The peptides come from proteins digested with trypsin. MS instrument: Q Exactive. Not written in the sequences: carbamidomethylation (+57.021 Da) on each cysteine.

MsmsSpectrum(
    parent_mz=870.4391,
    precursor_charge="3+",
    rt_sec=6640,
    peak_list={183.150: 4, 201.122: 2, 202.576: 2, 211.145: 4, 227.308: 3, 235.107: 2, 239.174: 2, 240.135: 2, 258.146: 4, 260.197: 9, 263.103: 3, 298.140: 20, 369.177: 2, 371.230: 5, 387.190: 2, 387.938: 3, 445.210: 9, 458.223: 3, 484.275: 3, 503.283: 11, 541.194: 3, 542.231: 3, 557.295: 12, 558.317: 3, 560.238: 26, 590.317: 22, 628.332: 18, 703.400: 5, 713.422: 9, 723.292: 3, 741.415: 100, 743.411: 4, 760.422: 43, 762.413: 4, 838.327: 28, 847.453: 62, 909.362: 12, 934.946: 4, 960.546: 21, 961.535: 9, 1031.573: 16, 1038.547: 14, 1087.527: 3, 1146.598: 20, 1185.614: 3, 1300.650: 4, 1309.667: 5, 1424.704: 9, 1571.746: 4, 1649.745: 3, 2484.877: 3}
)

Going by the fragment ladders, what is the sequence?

The 3+ precursor ion, m/z 870.4391, has neutral mass 2608.295 Da.

y series, C-terminal end first, starting from the mass of water plus a proton (19.018):
y2 260.197: +241.179 = perhaps K + L/I (order unknown)
y4 503.283: +243.086 = perhaps D + Q, or E + N, or G + W (order unknown)
y5 590.317: +87.034 = S
y6 703.400: +113.083 = L/I
y7 760.422: +57.022 = G
y8 847.453: +87.031 = S
y9 960.546: +113.093 = L/I
y10 1031.573: +71.027 = A
y11 1146.598: +115.025 = D
y12 1309.667: +163.069 = Y
y13 1424.704: +115.037 = D
From the end of the y ladder to the whole peptide (MH+): 1184.60 = an unassigned stretch

b ladder (N-terminus first), start = proton (1.007):
b2 258.146: +257.139 = perhaps E + K, or R + T (order unknown)
b3 387.190: +129.044 = E
b4 458.223: +71.033 = A
b5 557.295: +99.072 = V
b6 628.332: +71.037 = A
b7 741.415: +113.083 = L/I
b(n) 1038.547: +297.132 = an unassigned stretch
b(n) 1185.614: +147.067 = F
b(n) 1300.650: +115.036 = D

Sequence with mass gaps: <gap 257.139>EAVAL<gap 297.132>FDYDALSGLS<gap 243.086><gap 241.179>. L stands for leucine or isoleucine, which have the same mass.

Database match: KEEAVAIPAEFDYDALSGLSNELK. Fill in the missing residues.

KE accounts for the 257.139 gap (calc. 257.138).
PAE accounts for the 297.132 gap (calc. 297.132).
NE accounts for the 243.086 gap (calc. 243.086).
LK accounts for the 241.179 gap (calc. 241.179).
Peptide mass: 2608.291 Da (calculated).

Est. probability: 0.99
Ion assignments: {"260.197": "y2 +LK", "503.283": "y4 +NE", "590.317": "y5 +S", "703.400": "y6 +L", "760.422": "y7 +G", "847.453": "y8 +S", "960.546": "y9 +L", "1031.573": "y10 +A", "1146.598": "y11 +D", "1309.667": "y12 +Y", "1424.704": "y13 +D", "1571.746": "y14 +F", "934.946": "y17 2+ +PAE", "258.146": "b2 +KE", "387.190": "b3 +E", "458.223": "b4 +A", "557.295": "b5 +V", "628.332": "b6 +A", "741.415": "b7 +I", "1038.547": "b10 +PAE", "1185.614": "b11 +F", "1300.650": "b12 +D", "371.230": "y3-H2O", "240.135": "b2-H2O", "369.177": "b3-H2O", "713.422": "a7", "183.150": "IP-CO internal", "201.122": "LS internal", "211.145": "IP internal", "235.107": "FD-CO internal", "263.103": "FD internal", "298.140": "PAE internal", "445.210": "PAEF internal", "541.194": "FDYD internal", "560.238": "PAEFD internal"}